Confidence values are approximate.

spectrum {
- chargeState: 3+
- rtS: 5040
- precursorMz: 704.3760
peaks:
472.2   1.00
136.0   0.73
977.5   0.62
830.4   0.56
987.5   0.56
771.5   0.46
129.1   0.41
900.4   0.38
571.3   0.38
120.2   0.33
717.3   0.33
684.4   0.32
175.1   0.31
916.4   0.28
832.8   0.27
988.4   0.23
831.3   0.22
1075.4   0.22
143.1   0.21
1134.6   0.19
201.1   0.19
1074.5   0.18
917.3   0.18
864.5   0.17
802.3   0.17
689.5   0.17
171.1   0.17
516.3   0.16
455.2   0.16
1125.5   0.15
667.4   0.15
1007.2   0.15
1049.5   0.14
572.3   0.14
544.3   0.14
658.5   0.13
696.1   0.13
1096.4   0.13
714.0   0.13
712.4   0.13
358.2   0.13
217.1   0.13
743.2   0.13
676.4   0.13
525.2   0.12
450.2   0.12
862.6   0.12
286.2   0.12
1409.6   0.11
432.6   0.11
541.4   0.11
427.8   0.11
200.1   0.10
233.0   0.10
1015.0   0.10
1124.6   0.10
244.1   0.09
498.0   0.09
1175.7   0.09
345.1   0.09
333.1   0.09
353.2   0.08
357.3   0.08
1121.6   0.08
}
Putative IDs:
  STSRDAVLFFSESLVPTVR (confidence 99%)
Calculated mass: 2110.1059 Da
Matched intensity: 53%
Bond coverage: 11 of 18
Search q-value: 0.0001
Observed mass: 2110.106 Da
Order not shown by the fragments: S1-R4, D5-V7, P16-V18
What each peak is:
120.2: immonium F
171.1: b2-H2O
175.1: y1
217.1: b4(2+)
286.2: y5(2+)
357.3: y3-H2O
358.2: y3-NH3
455.2: y4-NH3
472.2: y4
571.3: y5
572.3: y5 M+1
667.4: y6-NH3
684.4: y6
717.3: b7
771.5: y7
830.4: b8
831.3: b8 M+1
900.4: y8
977.5: b9
987.5: y9
988.4: y9 M+1
1124.6: b10
1134.6: y10
1409.6: b13-H2O

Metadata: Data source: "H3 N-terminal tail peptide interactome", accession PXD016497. Source organism: Xenopus laevis. Experimental condition: material: egg extract; extract: biotinylated H3.3 N-terminal tail peptide pull-down, streptavidin beads. Cleaved with trypsin. Peptides were fragmented with HCD and the spectra were recorded on Orbitrap Fusion. Fragments were measured at unit resolution, so match them within 0.5 m/z.